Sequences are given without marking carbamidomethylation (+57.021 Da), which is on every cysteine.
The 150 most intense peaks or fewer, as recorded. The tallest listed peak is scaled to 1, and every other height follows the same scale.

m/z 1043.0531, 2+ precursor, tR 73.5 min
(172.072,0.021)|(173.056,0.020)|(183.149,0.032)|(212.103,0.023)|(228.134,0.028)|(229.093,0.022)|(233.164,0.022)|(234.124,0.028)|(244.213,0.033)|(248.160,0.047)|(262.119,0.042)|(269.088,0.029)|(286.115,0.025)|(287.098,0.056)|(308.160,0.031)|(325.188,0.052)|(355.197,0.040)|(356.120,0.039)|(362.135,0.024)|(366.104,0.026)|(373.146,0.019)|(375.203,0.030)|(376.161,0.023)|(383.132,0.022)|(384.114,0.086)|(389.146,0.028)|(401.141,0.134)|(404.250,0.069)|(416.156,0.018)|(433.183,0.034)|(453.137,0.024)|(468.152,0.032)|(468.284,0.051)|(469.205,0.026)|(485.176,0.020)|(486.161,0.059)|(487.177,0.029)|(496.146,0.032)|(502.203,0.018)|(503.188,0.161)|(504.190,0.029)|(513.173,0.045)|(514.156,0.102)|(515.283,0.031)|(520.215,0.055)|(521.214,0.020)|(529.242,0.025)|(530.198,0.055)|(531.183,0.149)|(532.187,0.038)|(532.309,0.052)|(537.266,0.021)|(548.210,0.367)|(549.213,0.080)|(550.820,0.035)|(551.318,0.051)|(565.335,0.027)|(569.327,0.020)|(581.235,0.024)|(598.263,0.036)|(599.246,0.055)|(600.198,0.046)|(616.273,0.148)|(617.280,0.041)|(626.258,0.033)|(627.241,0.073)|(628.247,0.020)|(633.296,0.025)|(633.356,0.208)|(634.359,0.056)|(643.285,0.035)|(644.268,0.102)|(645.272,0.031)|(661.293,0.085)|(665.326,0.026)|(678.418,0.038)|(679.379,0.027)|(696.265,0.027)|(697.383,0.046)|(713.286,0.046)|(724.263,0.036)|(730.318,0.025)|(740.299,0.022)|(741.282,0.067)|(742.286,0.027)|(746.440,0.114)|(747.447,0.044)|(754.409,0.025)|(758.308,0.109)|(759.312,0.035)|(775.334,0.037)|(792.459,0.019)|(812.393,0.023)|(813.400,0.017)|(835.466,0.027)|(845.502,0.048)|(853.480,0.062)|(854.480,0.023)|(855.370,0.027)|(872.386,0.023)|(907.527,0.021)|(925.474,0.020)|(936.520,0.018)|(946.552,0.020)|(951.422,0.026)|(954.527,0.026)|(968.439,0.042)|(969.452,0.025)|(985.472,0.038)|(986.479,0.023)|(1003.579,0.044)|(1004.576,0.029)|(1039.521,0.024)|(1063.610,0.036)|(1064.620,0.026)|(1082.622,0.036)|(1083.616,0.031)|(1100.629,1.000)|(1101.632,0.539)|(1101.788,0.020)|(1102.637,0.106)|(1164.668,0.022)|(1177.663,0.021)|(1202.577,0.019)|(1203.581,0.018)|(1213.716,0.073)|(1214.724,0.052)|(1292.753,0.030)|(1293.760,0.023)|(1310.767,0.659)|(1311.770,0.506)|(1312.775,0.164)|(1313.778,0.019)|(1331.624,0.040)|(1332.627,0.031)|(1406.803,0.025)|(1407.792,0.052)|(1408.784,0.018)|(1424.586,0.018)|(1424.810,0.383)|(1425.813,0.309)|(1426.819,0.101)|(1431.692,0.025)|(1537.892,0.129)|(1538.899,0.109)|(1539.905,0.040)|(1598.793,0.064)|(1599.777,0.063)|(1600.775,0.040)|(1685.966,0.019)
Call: DGNNFINPLPGTVITQGVTK [99%]
PTMs: none; Elemental formula: C92H149N25O30; Theoretical neutral mass: 2084.0902 Da; Mass error: +0.7 ppm; Intensity explained: 74%; Bonds covered: 16 of 19; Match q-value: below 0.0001; Protein: PIWI, putative (EHI_125650, C4LVV2); Residues: 662-681; Protein's organism: Entamoeba histolytica
Peak identities:
y11 1100.629
y13 1310.767
y11 M+1 1101.632
y13 M+1 1311.770
y14 1424.810
b5 548.210
y14 M+1 1425.813
y6 633.356
y13 M+2 1312.775
b5-NH3 531.183
b4 401.141
y15 1537.892
y7 746.440
y15 M+1 1538.899
b7-NH3 758.308
y11 M+2 1102.637
b6-NH3 644.268
y14 M+2 1426.819
b4-NH3 384.114
b6 661.293
b5 M+1 549.213
y12 1213.716
y4 404.250
y6 M+1 634.359
b3 287.098
b5-H2O 530.198
a5 520.215
y5 532.309
y12 M+1 1214.724
y14-NH3 1407.792
int INP 325.188
int PGTVI 468.284
y8 845.502
y2 248.160
y10 1003.579
y7 M+1 747.447
int NF 262.119
b9-NH3 968.439
int PGTV 355.197
y15 M+2 1539.905
b5-NH3 M+1 532.187
b9 985.472
b7 775.334
y11-H2O 1082.622
y11++ 550.820
b7-NH3 M+1 759.312
b6-H2O 643.285
int GNNF 433.183
y11-H2O M+1 1083.616
y5-NH3 515.283
b6-NH3 M+1 645.272
int NFI 375.203
y13-H2O 1292.753
b3-H2O 269.088
y10 M+1 1004.576
int IN 228.134
int NF-CO 234.124
b8-NH3 855.370
int PLPGTV 565.335
int GNN 286.115
a6 633.296
y14-H2O 1406.803
y13-H2O M+1 1293.760
b9 M+1 986.479
int NP 212.103
int NNF 376.161
b8 872.386
int NN 229.093
b4-H2O 383.132
int GN 172.072
b2 173.056
y9 946.552
a5 M+1 521.214
int PGTVIT 569.327
a4 373.146
y13 M+3 1313.778
y14-NH3 M+1 1408.784

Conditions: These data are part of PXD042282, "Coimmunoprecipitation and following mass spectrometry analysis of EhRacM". The specimen is from Entamoeba histolytica HM-1:IMSS. Sample conditions: strain: HM-1:IMSS; material: trophozoites; genotype: HA-EhRacM overexpression; treatment: DSP crosslinking; medium: BIS medium; extract: anti-HA co-immunoprecipitation eluate. Enzyme used for proteolysis: trypsin. These spectra were measured on Orbitrap Fusion Lumos.